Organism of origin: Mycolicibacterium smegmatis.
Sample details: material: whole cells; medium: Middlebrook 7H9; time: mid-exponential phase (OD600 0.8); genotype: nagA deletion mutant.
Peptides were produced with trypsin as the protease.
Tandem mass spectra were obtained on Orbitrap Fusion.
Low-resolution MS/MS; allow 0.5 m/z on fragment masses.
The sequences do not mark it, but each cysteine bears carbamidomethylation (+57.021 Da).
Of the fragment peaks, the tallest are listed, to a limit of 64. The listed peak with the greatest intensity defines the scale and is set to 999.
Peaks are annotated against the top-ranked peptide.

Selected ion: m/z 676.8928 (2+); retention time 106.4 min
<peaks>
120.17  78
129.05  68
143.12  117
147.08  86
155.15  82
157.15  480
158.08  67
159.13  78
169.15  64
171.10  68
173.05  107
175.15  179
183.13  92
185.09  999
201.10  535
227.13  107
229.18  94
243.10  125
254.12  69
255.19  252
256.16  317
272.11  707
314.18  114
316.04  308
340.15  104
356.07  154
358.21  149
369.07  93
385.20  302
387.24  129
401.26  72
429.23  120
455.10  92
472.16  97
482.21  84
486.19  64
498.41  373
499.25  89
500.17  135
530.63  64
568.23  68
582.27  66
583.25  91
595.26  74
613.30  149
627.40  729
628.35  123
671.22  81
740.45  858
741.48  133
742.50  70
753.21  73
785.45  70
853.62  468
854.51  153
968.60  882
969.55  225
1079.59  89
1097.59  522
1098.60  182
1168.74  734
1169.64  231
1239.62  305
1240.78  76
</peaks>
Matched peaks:
mz,ion
157.15,a(2)
175.15,y(1)
185.09,b(2)
254.12,y(2)-18
255.19,y(2)-17
256.16,b(3)
272.11,y(2)
385.20,y(3) or b(4)
472.16,a(5)
482.21,b(5)-18
498.41,y(4)
499.25,y(4) M+1
500.17,b(5)
595.26,b(6)-18
613.30,b(6)
627.40,y(5)
628.35,y(5) M+1
740.45,y(6)
741.48,y(6) M+1
853.62,y(7)
854.51,y(7) M+1
968.60,y(8)
969.55,y(8) M+1
1079.59,y(9)-18
1097.59,y(9)
1098.60,y(9) M+1
1168.74,y(10)
1169.64,y(10) M+1
1239.62,y(11)
1240.78,y(11) M+1
Assignment: LAAEDLLELLPR
Conf.: 0.99
Molecular formula: C61H105N15O19
Calculated monoisotopic mass: 1351.7711 Da
Precursor error: -0.1 ppm
Intensity explained: 73%
Bond coverage: 10 of 11
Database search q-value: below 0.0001
Precursor neutral mass: 1351.771 Da
Order taken from the database: none